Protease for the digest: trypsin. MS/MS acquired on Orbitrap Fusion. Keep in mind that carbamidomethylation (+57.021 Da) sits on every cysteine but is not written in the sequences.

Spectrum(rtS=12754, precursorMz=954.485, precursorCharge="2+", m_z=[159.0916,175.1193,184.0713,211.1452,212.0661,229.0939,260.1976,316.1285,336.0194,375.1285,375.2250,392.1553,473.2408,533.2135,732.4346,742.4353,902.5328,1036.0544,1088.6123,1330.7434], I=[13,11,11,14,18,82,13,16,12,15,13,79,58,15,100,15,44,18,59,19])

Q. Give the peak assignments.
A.
260.1976	y2+
375.2250	y3+
732.4346	y6+
902.5328	y8+
1088.6123	y9+
1330.7434	y11+
229.0939	b2+
392.1553	b3+
212.0661	b2-NH3+
375.1285	b3-NH3+
211.1452	internal LP
316.1285	internal WE
473.2408	internal PLFD
159.0916	immonium W

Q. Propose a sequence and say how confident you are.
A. NNYWELWGLPLFDIK
How sure: almost certain
Runners-up: n/a